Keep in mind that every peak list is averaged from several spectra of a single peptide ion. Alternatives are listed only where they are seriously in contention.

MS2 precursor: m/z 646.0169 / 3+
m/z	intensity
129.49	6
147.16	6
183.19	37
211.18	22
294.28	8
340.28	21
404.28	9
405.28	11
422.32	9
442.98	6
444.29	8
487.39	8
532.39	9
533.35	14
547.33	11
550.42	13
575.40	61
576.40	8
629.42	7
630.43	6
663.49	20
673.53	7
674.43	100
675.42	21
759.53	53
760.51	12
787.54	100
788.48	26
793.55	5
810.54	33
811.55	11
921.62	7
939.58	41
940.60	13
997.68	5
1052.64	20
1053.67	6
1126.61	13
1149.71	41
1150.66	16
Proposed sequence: RAESMVLPLEFLQQFK - 99%
Chemical formula: C89H142N22O24S; Theoretical neutral mass: 1935.0288 Da; Share of listed intensity explained: 89%; Bonds covered: 11 of 15; Order not fixed by the main ion series: R1-S4, M5-V6
Matched peaks:
b(7) 787.54
b(6) 674.43
y(9)++ or b(5) 575.40
a(7) 759.53
y(9) 1149.71
y(7) 939.58
y(6) 810.54
b(7) M+1 788.48
b(2)-NH3 211.18
b(6) M+1 675.42
b(3)-NH3 340.28
y(5) 663.49
y(8) 1052.64
y(9) M+1 1150.66
y(4)-NH3 533.35
b(10) 1126.61
y(4) 550.42
y(7) M+1 940.60
y(3)-NH3 405.28
y(6) M+1 811.55
a(5) 547.33
y(3) 422.32
y(4)-H2O 532.39
y(3)-H2O 404.28
b(4) 444.29
y(2) 294.28
y(7)-H2O 921.62
y(8) M+1 1053.67
y(1) 147.16
b(8)++ 442.98
b(9) 997.68
y(6)-NH3 793.55

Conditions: Sample: Zea mays. Note that fragmentation was by HCD. Fragment m/z values are accurate only to about 0.5.